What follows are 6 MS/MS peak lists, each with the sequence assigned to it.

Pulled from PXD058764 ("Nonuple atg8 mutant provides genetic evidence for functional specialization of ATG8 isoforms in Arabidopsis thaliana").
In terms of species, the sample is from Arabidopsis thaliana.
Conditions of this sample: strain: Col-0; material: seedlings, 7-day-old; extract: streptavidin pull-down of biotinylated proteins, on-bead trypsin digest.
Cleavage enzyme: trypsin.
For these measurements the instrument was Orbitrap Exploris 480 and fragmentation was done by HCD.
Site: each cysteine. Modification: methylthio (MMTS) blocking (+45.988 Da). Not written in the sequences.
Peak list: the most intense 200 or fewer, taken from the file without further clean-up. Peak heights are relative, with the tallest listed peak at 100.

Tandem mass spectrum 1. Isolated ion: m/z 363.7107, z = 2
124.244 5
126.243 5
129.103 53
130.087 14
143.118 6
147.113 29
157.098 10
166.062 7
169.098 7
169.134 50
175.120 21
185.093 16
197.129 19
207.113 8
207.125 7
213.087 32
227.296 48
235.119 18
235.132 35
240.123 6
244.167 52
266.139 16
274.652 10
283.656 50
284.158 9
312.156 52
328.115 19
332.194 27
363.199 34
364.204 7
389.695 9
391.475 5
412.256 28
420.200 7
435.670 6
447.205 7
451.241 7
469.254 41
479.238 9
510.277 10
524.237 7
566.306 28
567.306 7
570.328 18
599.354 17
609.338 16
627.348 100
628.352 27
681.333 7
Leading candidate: VGGTPAPK
Match confidence: high, 98%
Modified residues: none
Formula: C32H55N9O10
Calculated monoisotopic mass: 725.4072 Da
Backbone bonds with an ion: 5 of 7
Ions assigned: a2 = 129.103 | y1-NH3 = 130.087 | y1 = 147.113 | b2 = 157.098 | y2 = 244.167 | y4 = 412.256 | y6 = 570.328 | y7-H2O = 609.338 | y7 = 627.348 | y7 M+1 = 628.352

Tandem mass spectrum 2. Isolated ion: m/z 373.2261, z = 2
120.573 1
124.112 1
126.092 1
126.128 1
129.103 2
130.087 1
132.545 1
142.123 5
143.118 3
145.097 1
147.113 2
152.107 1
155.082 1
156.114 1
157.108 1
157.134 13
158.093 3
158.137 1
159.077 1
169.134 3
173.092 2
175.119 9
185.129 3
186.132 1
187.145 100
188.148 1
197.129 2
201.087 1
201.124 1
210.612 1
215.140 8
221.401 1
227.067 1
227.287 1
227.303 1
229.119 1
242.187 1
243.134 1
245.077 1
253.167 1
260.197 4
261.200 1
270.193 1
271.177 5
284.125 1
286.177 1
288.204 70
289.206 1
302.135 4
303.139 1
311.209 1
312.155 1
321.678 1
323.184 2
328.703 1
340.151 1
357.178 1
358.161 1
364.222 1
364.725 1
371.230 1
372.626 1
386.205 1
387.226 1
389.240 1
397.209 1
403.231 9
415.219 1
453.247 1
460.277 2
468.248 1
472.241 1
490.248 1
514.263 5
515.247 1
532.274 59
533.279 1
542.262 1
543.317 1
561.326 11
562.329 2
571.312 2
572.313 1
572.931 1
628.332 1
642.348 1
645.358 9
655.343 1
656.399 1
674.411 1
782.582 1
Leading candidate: ALTAELK
Match confidence: fairly high, 85%
Other contenders: ITAEALK - very low, 5%
More than one peptide fits the precursor and some of the fragments.
Modified residues: none
Formula: C33H60N8O11
Calculated monoisotopic mass: 744.4382 Da
Backbone bonds with an ion: 6 of 6
Ions assigned under the best match: y1-H2O = 129.103 | y1-NH3 = 130.087 | y1 = 147.113 | a2 = 157.134 | a2 M+1 = 158.137 | b2 = 185.129 | b2 M+1 = 186.132 | y2-H2O = 242.187 | y2 = 260.197 | y2 M+1 = 261.200 | b3 = 286.177 | y6-H2O++ = 328.703 | precursor-H2O++ = 364.222 | precursor-H2O++ M+1 = 364.725 | y3-H2O = 371.230 | y3 = 389.240 | y4 = 460.277 | b5-H2O = 468.248 | y5-H2O = 543.317 | y5 = 561.326 | y5 M+1 = 562.329 | y6-H2O = 656.399 | y6 = 674.411

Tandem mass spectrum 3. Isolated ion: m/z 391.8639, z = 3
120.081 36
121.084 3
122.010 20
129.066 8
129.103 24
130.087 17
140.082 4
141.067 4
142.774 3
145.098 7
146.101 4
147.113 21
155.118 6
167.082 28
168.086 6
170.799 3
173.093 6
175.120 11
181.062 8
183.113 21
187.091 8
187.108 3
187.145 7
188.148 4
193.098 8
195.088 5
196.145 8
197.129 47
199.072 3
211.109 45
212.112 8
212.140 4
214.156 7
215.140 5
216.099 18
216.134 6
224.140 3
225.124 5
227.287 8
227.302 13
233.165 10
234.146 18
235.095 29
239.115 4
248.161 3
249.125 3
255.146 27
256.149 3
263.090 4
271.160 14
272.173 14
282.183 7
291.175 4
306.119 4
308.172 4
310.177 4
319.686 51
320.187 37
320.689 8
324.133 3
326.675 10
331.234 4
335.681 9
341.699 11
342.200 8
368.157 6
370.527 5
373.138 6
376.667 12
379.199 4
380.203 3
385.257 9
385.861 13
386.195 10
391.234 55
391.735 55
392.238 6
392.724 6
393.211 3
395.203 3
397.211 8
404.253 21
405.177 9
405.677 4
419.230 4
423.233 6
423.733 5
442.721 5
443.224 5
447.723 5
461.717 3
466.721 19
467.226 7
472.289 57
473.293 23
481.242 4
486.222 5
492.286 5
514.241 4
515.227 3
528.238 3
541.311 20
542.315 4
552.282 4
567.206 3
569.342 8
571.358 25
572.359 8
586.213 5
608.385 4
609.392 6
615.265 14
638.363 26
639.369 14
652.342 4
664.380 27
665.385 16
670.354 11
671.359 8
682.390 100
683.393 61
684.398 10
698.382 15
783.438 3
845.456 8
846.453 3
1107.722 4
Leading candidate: QLCLEHGISK
Match confidence: high, 99%
Modified residues: only the fixed ones
Formula: C49H84N14O15S2
Calculated monoisotopic mass: 1172.5682 Da
Backbone bonds with an ion: 7 of 9
Ions assigned: y1-H2O = 129.103 | y1-NH3 = 130.087 | y1 = 147.113 | a2 = 214.156 | y2-H2O = 216.134 | b2-H2O = 224.140 | b2-NH3 = 225.124 | y2 = 234.146 | y5++ = 271.160 | internal-EHG-H2O = 306.119 | internal-HGI = 308.172 | internal-EHG = 324.133 | y6-H2O++ = 326.675 | y6++ = 335.681 | b3-H2O = 373.138 | b6-H2O++ = 376.667 | precursor-H2O+++ = 385.861 | precursor-H2O+++ M+1 = 386.195 | internal-HGIS = 395.203 | y4 = 404.253 | b7-H2O++ = 405.177 | b7-H2O++ M+1 = 405.677 | b8-H2O++ = 461.717 | y8++ = 466.721 | y8++ M+1 = 467.226 | b4-H2O = 486.222 | b9++ = 514.241 | y5 = 541.311 | y5 M+1 = 542.315 | b5-H2O = 615.265 | y6-H2O = 652.342 | y6 = 670.354 | y6 M+1 = 671.359 | y7 = 783.438

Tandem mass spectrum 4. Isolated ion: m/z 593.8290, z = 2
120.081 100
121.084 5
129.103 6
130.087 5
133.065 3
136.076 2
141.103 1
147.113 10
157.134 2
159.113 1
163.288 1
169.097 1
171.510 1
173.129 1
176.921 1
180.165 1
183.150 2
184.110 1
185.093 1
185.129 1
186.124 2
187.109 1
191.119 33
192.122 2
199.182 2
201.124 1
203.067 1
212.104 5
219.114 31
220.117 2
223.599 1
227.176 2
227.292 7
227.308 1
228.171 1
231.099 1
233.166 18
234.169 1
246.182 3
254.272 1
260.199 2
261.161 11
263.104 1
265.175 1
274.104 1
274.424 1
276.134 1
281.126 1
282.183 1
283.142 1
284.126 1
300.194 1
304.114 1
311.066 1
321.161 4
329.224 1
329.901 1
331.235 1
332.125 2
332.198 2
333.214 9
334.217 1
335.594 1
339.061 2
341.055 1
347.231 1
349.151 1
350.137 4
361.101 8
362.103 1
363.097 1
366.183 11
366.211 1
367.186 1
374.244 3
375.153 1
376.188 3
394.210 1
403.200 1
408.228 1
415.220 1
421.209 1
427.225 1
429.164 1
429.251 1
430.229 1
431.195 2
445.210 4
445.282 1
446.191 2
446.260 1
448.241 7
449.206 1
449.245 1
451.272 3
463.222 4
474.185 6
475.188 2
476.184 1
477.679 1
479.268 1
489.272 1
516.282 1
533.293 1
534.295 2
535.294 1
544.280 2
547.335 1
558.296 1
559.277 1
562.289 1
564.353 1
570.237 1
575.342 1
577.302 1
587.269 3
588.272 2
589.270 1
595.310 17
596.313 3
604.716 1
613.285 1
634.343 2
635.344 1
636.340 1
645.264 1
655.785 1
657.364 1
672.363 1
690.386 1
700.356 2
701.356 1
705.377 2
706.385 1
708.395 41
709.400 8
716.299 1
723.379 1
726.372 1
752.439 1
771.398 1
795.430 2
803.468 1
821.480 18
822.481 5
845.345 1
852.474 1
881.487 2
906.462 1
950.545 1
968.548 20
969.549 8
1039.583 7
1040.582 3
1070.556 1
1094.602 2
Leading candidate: FAFILFDSVK
Match confidence: high, 99%
Modified residues: none
Formula: C60H87N11O14
Calculated monoisotopic mass: 1185.6434 Da
Backbone bonds with an ion: 8 of 9
Ions assigned: imm(F) = 120.081 | imm(F) M+1 = 121.084 | y1-H2O = 129.103 | y1-NH3 = 130.087 | y1 = 147.113 | internal-SV-CO = 159.113 | internal-SV-H2O = 169.097 | internal-SV = 187.109 | a2 = 191.119 | a2 M+1 = 192.122 | internal-IL-CO = 199.182 | internal-DS = 203.067 | b2 = 219.114 | b2 M+1 = 220.117 | internal-IL = 227.176 | y2-H2O = 228.171 | internal-FI-CO = 233.166 | internal-FI-CO M+1 = 234.169 | y2 = 246.182 | internal-FI = 261.161 | internal-FD = 263.104 | internal-FDS-H2O = 332.125 | internal-AFI = 332.198 | y3 = 333.214 | y3 M+1 = 334.217 | internal-FDS = 350.137 | b3 = 366.183 | b3 M+1 = 367.186 | internal-FIL = 374.244 | internal-LFD = 376.188 | y4-H2O = 430.229 | internal-AFIL = 445.282 | y4 = 448.241 | internal-FDSV = 449.206 | y4 M+1 = 449.245 | a4 = 451.272 | internal-LFDS = 463.222 | b4 = 479.268 | internal-ILFD = 489.272 | y5-H2O = 577.302 | y6-H2O = 690.386 | y6 = 708.395 | y6 M+1 = 709.400 | y7-H2O = 803.468 | y7 = 821.480 | y7 M+1 = 822.481 | y8-H2O = 950.545 | y8 = 968.548 | y8 M+1 = 969.549 | y9 = 1039.583 | y9 M+1 = 1040.582

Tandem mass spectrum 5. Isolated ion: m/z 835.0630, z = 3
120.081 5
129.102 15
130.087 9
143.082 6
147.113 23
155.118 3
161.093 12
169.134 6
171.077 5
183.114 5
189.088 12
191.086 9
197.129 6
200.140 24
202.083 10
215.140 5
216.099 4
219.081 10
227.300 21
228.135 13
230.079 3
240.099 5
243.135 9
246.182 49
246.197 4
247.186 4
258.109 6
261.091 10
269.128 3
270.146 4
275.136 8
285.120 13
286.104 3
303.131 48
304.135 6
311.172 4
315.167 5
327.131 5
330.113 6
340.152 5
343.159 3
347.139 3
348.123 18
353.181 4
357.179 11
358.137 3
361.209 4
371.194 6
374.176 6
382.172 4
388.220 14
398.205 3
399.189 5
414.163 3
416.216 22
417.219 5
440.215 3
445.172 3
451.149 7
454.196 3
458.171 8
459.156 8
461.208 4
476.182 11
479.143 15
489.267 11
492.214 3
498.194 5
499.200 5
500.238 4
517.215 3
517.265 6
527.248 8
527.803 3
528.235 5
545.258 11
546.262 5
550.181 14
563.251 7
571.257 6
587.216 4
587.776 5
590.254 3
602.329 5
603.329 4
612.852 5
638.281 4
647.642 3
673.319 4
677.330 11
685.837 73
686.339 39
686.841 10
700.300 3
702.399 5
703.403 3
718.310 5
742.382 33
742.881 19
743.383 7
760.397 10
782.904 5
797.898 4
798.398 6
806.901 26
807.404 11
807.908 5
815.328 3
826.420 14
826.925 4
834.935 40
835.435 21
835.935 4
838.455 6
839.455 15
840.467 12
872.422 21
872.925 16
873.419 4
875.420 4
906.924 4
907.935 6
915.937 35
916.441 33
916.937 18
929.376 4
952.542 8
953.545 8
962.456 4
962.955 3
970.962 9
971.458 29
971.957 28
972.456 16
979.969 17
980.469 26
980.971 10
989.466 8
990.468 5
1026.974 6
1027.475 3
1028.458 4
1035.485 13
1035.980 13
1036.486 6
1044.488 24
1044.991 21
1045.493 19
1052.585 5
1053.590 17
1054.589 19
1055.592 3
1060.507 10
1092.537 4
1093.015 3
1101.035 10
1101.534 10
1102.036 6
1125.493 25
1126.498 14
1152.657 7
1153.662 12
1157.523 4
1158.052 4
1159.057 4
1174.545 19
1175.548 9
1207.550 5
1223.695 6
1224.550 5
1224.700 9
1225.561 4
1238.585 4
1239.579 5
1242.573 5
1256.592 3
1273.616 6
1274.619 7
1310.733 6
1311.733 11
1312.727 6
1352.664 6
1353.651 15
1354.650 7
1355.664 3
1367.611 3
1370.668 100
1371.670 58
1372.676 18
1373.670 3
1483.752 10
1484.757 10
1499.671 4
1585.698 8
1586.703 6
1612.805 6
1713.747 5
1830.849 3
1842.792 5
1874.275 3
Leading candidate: TSNLEQSMELPVNANDRDQDVK
Match confidence: high, 99%
Modified residues: none
Formula: C101H167N31O41S
Calculated monoisotopic mass: 2502.1656 Da
Backbone bonds with an ion: 19 of 21
Ions assigned: y1-H2O = 129.102 | y1-NH3 = 130.087 | y1 = 147.113 | a2 = 161.093 | internal-PV-CO = 169.134 | b2-H2O = 171.077 | b2 = 189.088 | internal-SM-CO = 191.086 | internal-PV = 197.129 | internal-NL-CO = 200.140 | internal-SN = 202.083 | internal-LE-CO = 215.140 | internal-QS = 216.099 | internal-SM = 219.081 | internal-NL = 228.135 | internal-ND = 230.079 | internal-EQ-H2O = 240.099 | internal-LE = 243.135 | y2 = 246.182 | y2 M+1 = 247.186 | internal-EQ = 258.109 | internal-ME = 261.091 | a3 = 275.136 | b3-H2O = 285.120 | b3-NH3 = 286.104 | b3 = 303.131 | b3 M+1 = 304.135 | internal-PVN = 311.172 | internal-SNL = 315.167 | internal-SME-H2O = 330.113 | internal-QDV = 343.159 | internal-QSM = 347.139 | internal-SME = 348.123 | internal-LEQ-H2O = 353.181 | internal-NLE = 357.179 | y3 = 361.209 | internal-LEQ = 371.194 | internal-MEL = 374.176 | a4 = 388.220 | b4-H2O = 398.205 | b4-NH3 = 399.189 | b4 = 416.216 | b4 M+1 = 417.219 | internal-SMEL = 461.208 | internal-EQSM = 476.182 | y4 = 489.267 | a5 = 517.265 | b5-H2O = 527.248 | b5-NH3 = 528.235 | b5 = 545.258 | b5 M+1 = 546.262 | y10++ = 587.776 | b6 = 673.319 | y12-NH3++ = 677.330 | y12++ = 685.837 | y12++ M+1 = 686.339 | y12++ M+2 = 686.841 | y13++ = 742.382 | y13++ M+1 = 742.881 | y13++ M+2 = 743.383 | y6 = 760.397 | y14-H2O++ = 797.898 | y14-H2O++ M+1 = 798.398 | y14++ = 806.901 | y14++ M+1 = 807.404 | y14++ M+2 = 807.908 | y15++ = 872.422 | y15++ M+1 = 872.925 | y7 = 875.420 | y16-H2O++ = 906.924 | y16++ = 915.937 | y16++ M+1 = 916.441 | y16++ M+2 = 916.937 | y17-H2O++ = 970.962 | y8-H2O = 971.458 | y8-H2O M+1 = 972.456 | y17++ = 979.969 | y17++ M+1 = 980.469 | y17++ M+2 = 980.971 | y8 = 989.466 | y8 M+1 = 990.468 | y18-H2O++ = 1035.485 | y18-H2O++ M+1 = 1035.980 | y18-H2O++ M+2 = 1036.486 | y18++ = 1044.488 | y18++ M+1 = 1044.991 | y18++ M+2 = 1045.493 | y9 = 1060.507 | y19++ = 1101.035 | y19++ M+1 = 1101.534 | y19++ M+2 = 1102.036 | y10-NH3 = 1157.523 | y20++ = 1158.052 | y10 = 1174.545 | y10 M+1 = 1175.548 | y11-NH3 = 1256.592 | y11 = 1273.616 | y11 M+1 = 1274.619 | y12-H2O = 1352.664 | y12-NH3 = 1353.651 | y12-NH3 M+1 = 1354.650 | y12-NH3 M+2 = 1355.664 | y12 = 1370.668 | y12 M+1 = 1371.670 | y12 M+2 = 1372.676 | y12 M+3 = 1373.670 | y13 = 1483.752 | y13 M+1 = 1484.757 | y14 = 1612.805

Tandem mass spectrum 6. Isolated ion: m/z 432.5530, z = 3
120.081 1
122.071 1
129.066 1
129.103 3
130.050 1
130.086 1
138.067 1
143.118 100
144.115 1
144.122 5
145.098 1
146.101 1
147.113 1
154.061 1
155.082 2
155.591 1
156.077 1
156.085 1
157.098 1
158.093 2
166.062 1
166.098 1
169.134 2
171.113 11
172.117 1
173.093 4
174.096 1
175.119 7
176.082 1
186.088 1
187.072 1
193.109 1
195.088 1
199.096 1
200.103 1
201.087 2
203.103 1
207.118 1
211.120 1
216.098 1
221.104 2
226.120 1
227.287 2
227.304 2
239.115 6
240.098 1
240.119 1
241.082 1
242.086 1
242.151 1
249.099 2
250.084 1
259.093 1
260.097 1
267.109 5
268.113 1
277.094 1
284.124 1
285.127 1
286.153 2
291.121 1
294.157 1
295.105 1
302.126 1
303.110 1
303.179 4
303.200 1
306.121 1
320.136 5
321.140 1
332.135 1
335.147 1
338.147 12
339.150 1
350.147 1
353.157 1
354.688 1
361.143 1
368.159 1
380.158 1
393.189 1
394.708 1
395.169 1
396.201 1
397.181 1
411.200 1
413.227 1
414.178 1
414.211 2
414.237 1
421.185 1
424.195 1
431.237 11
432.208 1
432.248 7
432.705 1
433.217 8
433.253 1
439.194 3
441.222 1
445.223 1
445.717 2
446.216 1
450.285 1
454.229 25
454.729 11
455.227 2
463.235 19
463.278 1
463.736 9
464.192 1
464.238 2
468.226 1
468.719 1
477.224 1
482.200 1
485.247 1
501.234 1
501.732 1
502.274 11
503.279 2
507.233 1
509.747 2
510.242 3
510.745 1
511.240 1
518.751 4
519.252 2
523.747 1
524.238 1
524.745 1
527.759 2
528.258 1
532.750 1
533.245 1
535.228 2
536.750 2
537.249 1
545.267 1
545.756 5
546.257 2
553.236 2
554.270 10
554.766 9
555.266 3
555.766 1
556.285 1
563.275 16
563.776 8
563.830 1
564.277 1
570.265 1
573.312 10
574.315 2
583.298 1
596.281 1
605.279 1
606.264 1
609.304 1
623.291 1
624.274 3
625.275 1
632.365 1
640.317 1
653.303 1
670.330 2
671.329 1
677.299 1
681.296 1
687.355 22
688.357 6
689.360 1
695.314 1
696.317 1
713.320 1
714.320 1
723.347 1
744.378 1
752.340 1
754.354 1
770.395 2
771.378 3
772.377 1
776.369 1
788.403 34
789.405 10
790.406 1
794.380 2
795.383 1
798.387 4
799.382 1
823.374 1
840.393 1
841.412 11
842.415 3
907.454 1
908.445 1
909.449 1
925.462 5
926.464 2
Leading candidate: GIAEHTNAAQQR
Match confidence: high, 99%
Modified residues: none
Formula: C52H86N20O19
Calculated monoisotopic mass: 1294.6378 Da
Backbone bonds with an ion: 9 of 11
Ions assigned: a2 = 143.118 | a2 M+1 = 144.122 | y1-NH3 = 158.093 | b2 = 171.113 | b2 M+1 = 172.117 | internal-AE-CO = 173.093 | internal-AE-CO M+1 = 174.096 | y1 = 175.119 | internal-NA = 186.088 | internal-AQ = 200.103 | internal-AE = 201.087 | internal-HT-CO = 211.120 | internal-TN = 216.098 | internal-HT-H2O = 221.104 | internal-HT = 239.115 | internal-HT M+1 = 240.119 | b3 = 242.151 | internal-EH-H2O = 249.099 | internal-EH = 267.109 | internal-EH M+1 = 268.113 | y2-NH3 = 286.153 | y2 = 303.179 | internal-AEH-H2O = 320.136 | internal-AEH-H2O M+1 = 321.140 | internal-HTN-H2O = 335.147 | internal-AEH = 338.147 | internal-AEH M+1 = 339.150 | internal-EHT-H2O = 350.147 | internal-HTN = 353.157 | internal-EHT = 368.159 | y7++ = 394.708 | y3-H2O = 413.227 | y3-NH3 = 414.211 | internal-HTNA = 424.195 | internal-AEHT = 439.194 | y8-H2O++ = 454.229 | y8-H2O++ M+1 = 454.729 | y8-H2O++ M+2 = 455.227 | y8++ = 463.235 | y8++ M+1 = 463.736 | y8++ M+2 = 464.238 | internal-EHTN = 482.200 | y4-NH3 = 485.247 | y4 = 502.274 | y4 M+1 = 503.279 | y9-H2O++ = 518.751 | y9-H2O++ M+1 = 519.252 | y9++ = 527.759 | y9++ M+1 = 528.258 | y10-H2O++ = 554.270 | y10-H2O++ M+1 = 554.766 | y10-H2O++ M+2 = 555.266 | y10-H2O++ M+3 = 555.766 | y5-NH3 = 556.285 | y10++ = 563.275 | y10++ M+1 = 563.776 | y10++ M+2 = 564.277 | y5 = 573.312 | y5 M+1 = 574.315 | b6 = 609.304 | y6-NH3 = 670.330 | y6-NH3 M+1 = 671.329 | y6 = 687.355 | y6 M+1 = 688.357 | y6 M+2 = 689.360 | b7 = 723.347 | y7-H2O = 770.395 | y7-NH3 = 771.378 | y7-NH3 M+1 = 772.377 | b8-H2O = 776.369 | y7 = 788.403 | y7 M+1 = 789.405 | y7 M+2 = 790.406 | b8 = 794.380 | b8 M+1 = 795.383 | y8-H2O = 907.454 | y8 = 925.462 | y8 M+1 = 926.464